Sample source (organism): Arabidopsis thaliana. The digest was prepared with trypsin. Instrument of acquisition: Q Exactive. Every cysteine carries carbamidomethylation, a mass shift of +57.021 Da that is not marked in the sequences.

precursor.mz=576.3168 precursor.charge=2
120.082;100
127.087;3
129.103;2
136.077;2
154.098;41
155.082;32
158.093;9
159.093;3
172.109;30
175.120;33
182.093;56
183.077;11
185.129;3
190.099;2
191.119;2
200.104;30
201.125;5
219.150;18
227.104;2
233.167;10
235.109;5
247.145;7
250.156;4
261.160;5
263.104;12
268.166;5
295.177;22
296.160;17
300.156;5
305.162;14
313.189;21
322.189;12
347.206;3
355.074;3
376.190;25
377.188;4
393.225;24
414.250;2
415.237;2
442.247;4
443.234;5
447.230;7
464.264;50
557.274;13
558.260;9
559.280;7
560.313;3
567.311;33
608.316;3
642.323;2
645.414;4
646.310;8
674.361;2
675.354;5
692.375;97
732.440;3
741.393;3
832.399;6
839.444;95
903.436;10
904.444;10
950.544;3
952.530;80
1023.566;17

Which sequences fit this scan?
QALFDLAAFR
Estimated probability: 99%

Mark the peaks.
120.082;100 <imm(F)>
127.087;3 <?>
129.103;2 <?>
136.077;2 <?>
154.098;41 <?>
155.082;32 <?>
158.093;9 <y1-NH3+>
159.093;3 <?>
172.109;30 <a2+>
175.120;33 <y1+>
182.093;56 <b2-H2O+>
183.077;11 <b2-NH3+>
185.129;3 <internal-AL>
190.099;2 <?>
191.119;2 <?>
200.104;30 <b2+>
201.125;5 <?>
219.150;18 <?>
227.104;2 <?>
233.167;10 <internal-LF-CO>
235.109;5 <internal-FD-CO>
247.145;7 <?>
250.156;4 <?>
261.160;5 <internal-LF>
263.104;12 <internal-FD>
268.166;5 <?>
295.177;22 <b3-H2O+>
296.160;17 <b3-NH3+>
300.156;5 <internal-DLA>
305.162;14 <y2-NH3+>
313.189;21 <b3+>
322.189;12 <y2+>
347.206;3 <?>
355.074;3 <?>
376.190;25 <internal-LFD>
377.188;4 <?>
393.225;24 <y3+>
414.250;2 <?>
415.237;2 <?>
442.247;4 <b4-H2O+>
443.234;5 <b4-NH3+>
447.230;7 <?>
464.264;50 <y4+>
557.274;13 <b5-H2O+>
558.260;9 <b5-NH3+>
559.280;7 <?>
560.313;3 <?>
567.311;33 <precursor-H2O++>
608.316;3 <?>
642.323;2 <?>
645.414;4 <?>
646.310;8 <?>
674.361;2 <y6-H2O+>
675.354;5 <y6-NH3+>
692.375;97 <y6+>
732.440;3 <?>
741.393;3 <b7-H2O+>
832.399;6 <?>
839.444;95 <y7+>
903.436;10 <?>
904.444;10 <?>
950.544;3 <?>
952.530;80 <y8+>
1023.566;17 <y9+>

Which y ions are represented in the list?
y1, y2, y3, y4, y6, y7, y8 and y9.

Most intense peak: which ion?
The signal at m/z 120.082 is annotated imm(F): the immonium ion of phenylalanine.

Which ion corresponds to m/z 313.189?
The signal at m/z 313.189 corresponds to b3+, namely the first 3 residues (QAL), charge 1+.